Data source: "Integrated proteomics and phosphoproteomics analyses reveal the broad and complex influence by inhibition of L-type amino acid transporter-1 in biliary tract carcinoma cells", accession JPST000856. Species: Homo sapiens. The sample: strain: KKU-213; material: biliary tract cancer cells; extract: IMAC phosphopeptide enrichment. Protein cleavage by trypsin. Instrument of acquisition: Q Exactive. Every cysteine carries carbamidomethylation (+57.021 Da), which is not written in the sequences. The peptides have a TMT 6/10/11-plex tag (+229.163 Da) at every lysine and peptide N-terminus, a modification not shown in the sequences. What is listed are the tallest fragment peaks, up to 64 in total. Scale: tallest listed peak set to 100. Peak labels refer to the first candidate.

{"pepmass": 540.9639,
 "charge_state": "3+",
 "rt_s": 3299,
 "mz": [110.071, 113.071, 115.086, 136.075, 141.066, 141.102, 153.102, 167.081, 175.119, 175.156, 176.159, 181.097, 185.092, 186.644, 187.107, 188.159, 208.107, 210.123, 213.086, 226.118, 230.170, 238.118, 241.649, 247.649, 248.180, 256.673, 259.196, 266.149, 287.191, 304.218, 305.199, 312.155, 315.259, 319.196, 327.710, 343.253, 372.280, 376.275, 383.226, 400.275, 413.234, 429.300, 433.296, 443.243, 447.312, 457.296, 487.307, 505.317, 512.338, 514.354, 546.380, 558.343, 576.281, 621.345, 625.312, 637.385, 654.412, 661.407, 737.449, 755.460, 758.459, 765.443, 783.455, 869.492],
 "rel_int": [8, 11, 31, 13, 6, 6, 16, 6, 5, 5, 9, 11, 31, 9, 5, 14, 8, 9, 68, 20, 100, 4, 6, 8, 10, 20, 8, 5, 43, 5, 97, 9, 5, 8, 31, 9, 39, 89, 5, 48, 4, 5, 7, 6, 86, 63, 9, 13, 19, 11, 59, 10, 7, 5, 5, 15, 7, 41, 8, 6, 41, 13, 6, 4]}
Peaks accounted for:
376.28: y1
447.31: y2
546.38: y3
661.41: y4
758.46: y5
287.19: b1
400.28: b2
457.30: b3
869.49: y6-NH3
637.39: b5-H3PO4
765.44: b6-H3PO4
259.20: a1
372.28: a2
429.30: a3
185.09: internal-PD-CO
213.09: internal-PD
226.12: internal-PQ
312.16: internal-PDV
230.17: tag ion
Proposed sequence: GIGT[+79.9663]PQPDVAK
P(correct): 98%
Protein: Zinc fingers and homeoboxes protein 2 (ZHX2, Q9Y6X8); Position in protein: 34-44; Order taken from the database: T4-Q6